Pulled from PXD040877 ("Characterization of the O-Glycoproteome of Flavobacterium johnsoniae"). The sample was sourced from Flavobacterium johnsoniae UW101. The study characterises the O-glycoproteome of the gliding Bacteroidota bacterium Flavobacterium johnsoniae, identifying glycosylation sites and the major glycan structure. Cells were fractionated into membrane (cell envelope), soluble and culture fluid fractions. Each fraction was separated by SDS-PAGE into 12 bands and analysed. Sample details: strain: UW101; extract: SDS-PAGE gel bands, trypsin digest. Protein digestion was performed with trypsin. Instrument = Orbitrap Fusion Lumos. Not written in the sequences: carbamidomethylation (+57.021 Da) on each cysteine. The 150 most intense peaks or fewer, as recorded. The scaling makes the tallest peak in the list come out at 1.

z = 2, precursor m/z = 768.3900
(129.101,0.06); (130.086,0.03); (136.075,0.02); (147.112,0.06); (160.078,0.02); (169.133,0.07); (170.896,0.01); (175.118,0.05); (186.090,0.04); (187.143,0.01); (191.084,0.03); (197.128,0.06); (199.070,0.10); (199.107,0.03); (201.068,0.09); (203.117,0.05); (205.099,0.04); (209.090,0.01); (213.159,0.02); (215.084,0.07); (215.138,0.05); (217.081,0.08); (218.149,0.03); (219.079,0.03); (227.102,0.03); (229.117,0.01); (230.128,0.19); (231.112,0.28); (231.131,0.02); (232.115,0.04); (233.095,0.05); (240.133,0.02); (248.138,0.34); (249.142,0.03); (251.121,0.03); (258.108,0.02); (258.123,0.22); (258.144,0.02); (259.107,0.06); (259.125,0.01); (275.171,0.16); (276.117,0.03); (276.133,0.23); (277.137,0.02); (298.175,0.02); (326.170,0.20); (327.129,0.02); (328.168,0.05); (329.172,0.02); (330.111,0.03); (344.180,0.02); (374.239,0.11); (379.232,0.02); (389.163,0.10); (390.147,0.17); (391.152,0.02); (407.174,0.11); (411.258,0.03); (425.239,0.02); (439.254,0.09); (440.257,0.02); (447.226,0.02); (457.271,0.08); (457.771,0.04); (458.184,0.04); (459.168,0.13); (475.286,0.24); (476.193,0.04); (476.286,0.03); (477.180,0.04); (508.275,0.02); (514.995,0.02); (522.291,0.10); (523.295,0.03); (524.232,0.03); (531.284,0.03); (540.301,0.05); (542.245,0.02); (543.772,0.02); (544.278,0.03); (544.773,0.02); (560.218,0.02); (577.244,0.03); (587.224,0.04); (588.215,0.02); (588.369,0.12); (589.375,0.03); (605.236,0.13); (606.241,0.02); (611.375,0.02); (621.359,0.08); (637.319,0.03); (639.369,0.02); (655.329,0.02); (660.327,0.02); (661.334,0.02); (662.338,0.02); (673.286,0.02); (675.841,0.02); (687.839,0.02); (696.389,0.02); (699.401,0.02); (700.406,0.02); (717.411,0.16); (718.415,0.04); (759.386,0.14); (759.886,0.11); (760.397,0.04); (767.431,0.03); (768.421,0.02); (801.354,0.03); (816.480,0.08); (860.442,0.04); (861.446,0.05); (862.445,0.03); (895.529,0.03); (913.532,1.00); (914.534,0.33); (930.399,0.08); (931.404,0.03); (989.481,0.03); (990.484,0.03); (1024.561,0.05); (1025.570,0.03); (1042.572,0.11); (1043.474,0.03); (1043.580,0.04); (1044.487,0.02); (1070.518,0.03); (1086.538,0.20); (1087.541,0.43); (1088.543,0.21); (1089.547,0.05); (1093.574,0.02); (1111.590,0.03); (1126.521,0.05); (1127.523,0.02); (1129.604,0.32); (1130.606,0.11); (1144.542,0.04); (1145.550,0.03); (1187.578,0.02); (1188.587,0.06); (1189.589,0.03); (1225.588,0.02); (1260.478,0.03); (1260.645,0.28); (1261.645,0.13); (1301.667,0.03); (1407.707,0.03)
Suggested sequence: QFMSEPVEITVGAK [near certain]
Bonds covered: 13 of 13
Protein match: RNA helicase (Fjoh_2402, A5FH88)
Position in protein: 197-210
Species: Flavobacterium johnsoniae
Order not shown by the fragments: none
Fragment ions:
| m/z | ion |
|---|---|
| 147.112 | y1 |
| 218.149 | y2 |
| 275.171 | y3 |
| 374.239 | y4 |
| 475.286 | y5 |
| 588.369 | y6 |
| 717.411 | y7 |
| 816.480 | y8 |
| 913.532 | y9 |
| 457.271 | y9²⁺ |
| 1042.572 | y10 |
| 1129.604 | y11 |
| 1260.645 | y12 |
| 1407.707 | y13 |
| 276.133 | b2 |
| 407.174 | b3 |
| 129.101 | y1-H2O |
| 130.086 | y1-NH3 |
| 258.144 | y3-NH3 |
| 699.401 | y7-H2O |
| 895.529 | y9-H2O |
| 1024.561 | y10-H2O |
| 1111.590 | y11-H2O |
| 258.123 | b2-H2O |
| 259.107 | b2-NH3 |
| 389.163 | b3-H2O |
| 390.147 | b3-NH3 |
| 476.193 | b4-H2O |
| 477.180 | b4-NH3 |
| 605.236 | b5-H2O |
| 801.354 | b7-H2O |
| 930.399 | b8-H2O |
| 1043.474 | b9-H2O |
| 248.138 | a2 |
| 759.386 | precursor-H2O²⁺ |
| 169.133 | internal PV-CO |
| 187.143 | internal IT-CO |
| 191.084 | internal MS-CO |
| 197.128 | internal PV |
| 199.070 | internal SE-H2O |
| 199.107 | internal EP-CO |
| 201.068 | internal MS-H2O |
| 209.090 | internal EP-H2O |
| 215.138 | internal IT |
| 217.081 | internal SE |
| 219.079 | internal MS |
| 227.102 | internal EP |
| 229.117 | internal VE |
| 326.170 | internal EPV |
| 344.180 | internal EIT |
| 439.254 | internal PVEI |
| 540.301 | internal PVEIT |
| 639.369 | internal PVEITV |
| 249.142 | a2 isotope |
| 259.125 | b2-H2O isotope |
| 277.137 | b2 isotope |
| 391.152 | b3-NH3 isotope |
| 440.257 | internal PVEI isotope |
| 457.771 | y9²⁺ isotope |
| 476.286 | y5 isotope |
| 589.375 | y6 isotope |
| 606.241 | b5-H2O isotope |
| 700.406 | y7-H2O isotope |
| 718.415 | y7 isotope |
| 759.886 | precursor-H2O²⁺ isotope |
| 914.534 | y9 isotope |
| 931.404 | b8-H2O isotope |
| 1025.570 | y10-H2O isotope |
| 1043.580 | y10 isotope |
| 1044.487 | b9-H2O isotope |
| 1130.606 | y11 isotope |
| 1261.645 | y12 isotope |